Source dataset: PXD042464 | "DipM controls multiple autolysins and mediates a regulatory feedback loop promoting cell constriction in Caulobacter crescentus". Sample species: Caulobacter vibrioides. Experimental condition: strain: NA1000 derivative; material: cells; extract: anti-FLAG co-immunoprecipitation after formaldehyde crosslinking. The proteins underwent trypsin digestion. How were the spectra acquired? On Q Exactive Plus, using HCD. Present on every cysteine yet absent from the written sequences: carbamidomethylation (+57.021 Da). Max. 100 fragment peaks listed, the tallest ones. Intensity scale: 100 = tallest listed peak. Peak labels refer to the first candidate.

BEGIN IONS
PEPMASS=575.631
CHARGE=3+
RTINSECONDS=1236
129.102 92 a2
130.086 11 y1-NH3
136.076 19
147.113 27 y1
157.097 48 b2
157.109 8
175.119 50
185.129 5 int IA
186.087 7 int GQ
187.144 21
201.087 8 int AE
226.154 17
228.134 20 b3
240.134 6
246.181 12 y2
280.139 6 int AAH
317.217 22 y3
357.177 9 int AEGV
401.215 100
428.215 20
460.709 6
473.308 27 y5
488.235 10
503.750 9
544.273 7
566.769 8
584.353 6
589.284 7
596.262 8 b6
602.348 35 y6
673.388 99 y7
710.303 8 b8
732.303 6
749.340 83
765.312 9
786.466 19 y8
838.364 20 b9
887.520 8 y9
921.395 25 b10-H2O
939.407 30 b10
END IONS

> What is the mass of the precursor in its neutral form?
1723.871 Da, from (m/z − 1.00728) × 3.

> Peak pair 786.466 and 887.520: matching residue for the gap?
The peaks are 101.054 apart, matching threonine (T) with residue mass 101.048.

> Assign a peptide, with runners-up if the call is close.
GVAAHCGGQTIAEGVAVK (confidence 99%)

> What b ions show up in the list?
b2, b3, b6, b8, b9 and b10.

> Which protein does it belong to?
L-threonine dehydratase catabolic TdcB (CCNA_03750, A0A0H3CE74), residues 216 to 233.

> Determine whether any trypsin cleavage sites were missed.
None were missed.

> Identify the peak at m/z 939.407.
At m/z 939.407 the ion is b10, which denotes the first 10 residues (GVAAHCGGQT), charge 1+.